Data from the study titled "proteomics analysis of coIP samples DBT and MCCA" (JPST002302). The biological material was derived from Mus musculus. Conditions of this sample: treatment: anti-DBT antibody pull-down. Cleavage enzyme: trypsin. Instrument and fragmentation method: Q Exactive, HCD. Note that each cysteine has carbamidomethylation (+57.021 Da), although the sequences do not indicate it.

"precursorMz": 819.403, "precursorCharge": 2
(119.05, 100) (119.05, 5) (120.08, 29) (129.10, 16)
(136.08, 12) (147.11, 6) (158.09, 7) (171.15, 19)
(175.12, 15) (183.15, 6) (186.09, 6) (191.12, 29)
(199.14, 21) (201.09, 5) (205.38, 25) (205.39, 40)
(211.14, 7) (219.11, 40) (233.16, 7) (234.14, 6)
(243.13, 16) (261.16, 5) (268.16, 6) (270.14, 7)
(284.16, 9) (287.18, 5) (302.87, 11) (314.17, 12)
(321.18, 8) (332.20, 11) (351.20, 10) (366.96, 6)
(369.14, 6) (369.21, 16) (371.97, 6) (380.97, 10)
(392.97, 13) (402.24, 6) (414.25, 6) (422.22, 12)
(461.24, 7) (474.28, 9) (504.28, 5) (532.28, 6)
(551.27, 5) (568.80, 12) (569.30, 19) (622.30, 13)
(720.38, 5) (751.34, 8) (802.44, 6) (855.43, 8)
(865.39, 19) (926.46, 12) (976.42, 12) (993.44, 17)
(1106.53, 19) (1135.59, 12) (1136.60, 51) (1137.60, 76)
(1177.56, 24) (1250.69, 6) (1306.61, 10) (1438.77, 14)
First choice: AFLEALQNQ[Deamidated]AETSSK
Estimated probability: 95%
Could also be: AFLEALQN[Deamidated]QAETSSK (confidence 5%)
The peaks do not settle the modification site.
Mods: deamidation on Q9; Calculated monoisotopic mass: 1636.7944 Da; Protein: Heat shock protein 75 kDa, mitochondrial (Trap1, Q9CQN1); Location: 184-198; Organism: Mus musculus; Precursor neutral mass: 1636.791 Da; Order not shown by the fragments: A1-F2
Interpreted peaks (best match):
(119.05, 100)[none] (119.05, 5)[none] (120.08, 29)[immonium F] (129.10, 16)[y1-18]
(136.08, 12)[none] (147.11, 6)[y1] (158.09, 7)[none] (171.15, 19)[none]
(175.12, 15)[none] (183.15, 6)[none] (186.09, 6)[none] (191.12, 29)[a2]
(199.14, 21)[none] (201.09, 5)[none] (205.38, 25)[none] (205.39, 40)[none]
(211.14, 7)[none] (219.11, 40)[b2] (233.16, 7)[none] (234.14, 6)[y2]
(243.13, 16)[none] (261.16, 5)[none] (268.16, 6)[none] (270.14, 7)[none]
(284.16, 9)[none] (287.18, 5)[none] (302.87, 11)[none] (314.17, 12)[internal LEA]
(321.18, 8)[y3] (332.20, 11)[b3] (351.20, 10)[none] (366.96, 6)[none]
(369.14, 6)[none] (369.21, 16)[none] (371.97, 6)[none] (380.97, 10)[none]
(392.97, 13)[none] (402.24, 6)[none] (414.25, 6)[none] (422.22, 12)[y4]
(461.24, 7)[b4] (474.28, 9)[none] (504.28, 5)[a5] (532.28, 6)[b5]
(551.27, 5)[y5] (568.80, 12)[none] (569.30, 19)[none] (622.30, 13)[y6]
(720.38, 5)[none] (751.34, 8)[y7] (802.44, 6)[none] (855.43, 8)[none]
(865.39, 19)[y8] (926.46, 12)[none] (976.42, 12)[y9-17] (993.44, 17)[y9]
(1106.53, 19)[y10] (1135.59, 12)[none] (1136.60, 51)[none] (1137.60, 76)[none]
(1177.56, 24)[y11] (1250.69, 6)[none] (1306.61, 10)[y12] (1438.77, 14)[none]